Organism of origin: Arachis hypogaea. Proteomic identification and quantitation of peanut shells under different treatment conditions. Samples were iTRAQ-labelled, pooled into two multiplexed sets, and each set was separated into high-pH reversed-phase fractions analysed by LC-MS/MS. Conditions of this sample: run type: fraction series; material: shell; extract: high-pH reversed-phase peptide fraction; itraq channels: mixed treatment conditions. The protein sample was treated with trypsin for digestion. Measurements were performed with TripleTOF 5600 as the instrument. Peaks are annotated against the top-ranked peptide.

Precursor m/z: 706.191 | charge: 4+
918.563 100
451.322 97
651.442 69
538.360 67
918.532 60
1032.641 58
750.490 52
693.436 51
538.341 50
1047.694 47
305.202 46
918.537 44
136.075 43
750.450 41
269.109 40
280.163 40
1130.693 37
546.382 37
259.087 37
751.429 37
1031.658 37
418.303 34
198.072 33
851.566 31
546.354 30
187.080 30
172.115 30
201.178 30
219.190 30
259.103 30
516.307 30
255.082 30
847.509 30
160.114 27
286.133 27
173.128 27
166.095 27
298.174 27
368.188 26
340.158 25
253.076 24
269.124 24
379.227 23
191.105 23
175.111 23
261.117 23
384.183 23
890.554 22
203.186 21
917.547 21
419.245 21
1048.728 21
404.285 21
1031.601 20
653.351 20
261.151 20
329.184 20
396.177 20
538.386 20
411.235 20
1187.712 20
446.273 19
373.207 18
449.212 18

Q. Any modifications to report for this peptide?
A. Yes - an iTRAQ 8-plex tag on the N-terminus and an iTRAQ 8-plex tag on K22.

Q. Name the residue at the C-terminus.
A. Residue: lysine (K).

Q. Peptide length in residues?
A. Residues: 22.

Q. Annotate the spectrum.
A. 451.322 -> y1 | 538.341 -> y2 | 651.442 -> y3 | 750.490 -> y4 | 851.566 -> y5 | 1047.694 -> y7 | 418.303 -> b1 | 546.354 -> b3 | 693.436 -> b4 | 750.450 -> b5 | 847.509 -> b6 | 918.537 -> b7 | 1031.601 -> b8 | 1130.693 -> b9 | 1187.712 -> b10

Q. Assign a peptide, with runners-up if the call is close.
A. [iTRAQ8plex]-LGAFGPALVGEVFLVPVTVISK[iTRAQ8plex], probability 99%

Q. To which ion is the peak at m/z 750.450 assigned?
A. It is b5 at m/z 750.450: the first 5 residues (LGAFG), charge 1+.

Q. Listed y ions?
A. y1, y2, y3, y4, y5 and y7.

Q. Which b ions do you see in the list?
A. b1, b3, b4, b5, b6, b7, b8, b9 and b10.

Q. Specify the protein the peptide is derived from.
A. Trafficking protein particle complex subunit 11 domain-containing protein (Ahy_B10g100345, A0A444WWA3), residues 762 to 783.